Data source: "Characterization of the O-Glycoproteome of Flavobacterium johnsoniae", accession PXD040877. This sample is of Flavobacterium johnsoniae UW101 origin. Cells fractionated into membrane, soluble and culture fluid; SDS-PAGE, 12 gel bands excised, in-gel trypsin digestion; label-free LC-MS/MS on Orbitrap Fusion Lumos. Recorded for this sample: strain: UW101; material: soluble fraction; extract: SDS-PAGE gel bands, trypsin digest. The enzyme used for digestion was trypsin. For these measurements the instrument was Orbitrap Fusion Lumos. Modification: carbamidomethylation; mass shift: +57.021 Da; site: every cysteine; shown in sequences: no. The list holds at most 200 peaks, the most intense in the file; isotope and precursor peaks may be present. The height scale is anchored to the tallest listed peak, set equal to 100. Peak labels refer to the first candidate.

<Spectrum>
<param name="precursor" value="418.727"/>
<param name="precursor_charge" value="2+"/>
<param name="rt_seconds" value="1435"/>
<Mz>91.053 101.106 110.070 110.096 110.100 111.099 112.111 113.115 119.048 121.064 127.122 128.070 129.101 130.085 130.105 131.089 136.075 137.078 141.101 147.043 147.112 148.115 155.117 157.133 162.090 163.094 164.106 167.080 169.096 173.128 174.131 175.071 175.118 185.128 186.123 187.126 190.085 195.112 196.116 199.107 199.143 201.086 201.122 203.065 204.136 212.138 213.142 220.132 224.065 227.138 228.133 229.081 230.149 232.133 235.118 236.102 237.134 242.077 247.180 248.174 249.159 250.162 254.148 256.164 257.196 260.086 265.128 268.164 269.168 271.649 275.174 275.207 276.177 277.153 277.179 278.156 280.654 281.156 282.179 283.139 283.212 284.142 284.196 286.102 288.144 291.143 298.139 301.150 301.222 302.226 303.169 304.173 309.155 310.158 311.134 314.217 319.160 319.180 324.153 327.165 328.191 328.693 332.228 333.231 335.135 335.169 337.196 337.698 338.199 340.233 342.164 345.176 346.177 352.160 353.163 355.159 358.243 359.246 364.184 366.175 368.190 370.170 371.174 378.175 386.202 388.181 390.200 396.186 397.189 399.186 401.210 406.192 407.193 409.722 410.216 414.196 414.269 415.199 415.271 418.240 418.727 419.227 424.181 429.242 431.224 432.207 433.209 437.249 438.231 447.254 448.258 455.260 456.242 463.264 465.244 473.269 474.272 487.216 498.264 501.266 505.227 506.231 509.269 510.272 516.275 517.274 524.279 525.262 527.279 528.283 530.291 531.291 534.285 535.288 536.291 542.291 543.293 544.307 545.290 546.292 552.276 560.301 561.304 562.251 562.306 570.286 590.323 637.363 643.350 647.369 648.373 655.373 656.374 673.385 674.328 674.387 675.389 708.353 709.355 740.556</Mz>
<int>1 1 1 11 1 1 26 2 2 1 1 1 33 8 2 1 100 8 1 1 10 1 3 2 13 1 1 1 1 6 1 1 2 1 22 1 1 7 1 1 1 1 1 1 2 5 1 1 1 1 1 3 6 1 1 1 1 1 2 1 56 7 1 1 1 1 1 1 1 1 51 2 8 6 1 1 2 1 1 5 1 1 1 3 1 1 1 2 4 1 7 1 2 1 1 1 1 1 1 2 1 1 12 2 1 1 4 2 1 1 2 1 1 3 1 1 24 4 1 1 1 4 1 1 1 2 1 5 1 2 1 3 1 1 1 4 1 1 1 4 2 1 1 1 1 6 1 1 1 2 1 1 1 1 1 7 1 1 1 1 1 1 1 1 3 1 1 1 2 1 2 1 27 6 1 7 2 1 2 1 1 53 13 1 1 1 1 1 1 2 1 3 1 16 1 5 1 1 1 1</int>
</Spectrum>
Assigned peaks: -
Assignment: no confident match
Precursor neutral mass: 835.439 Da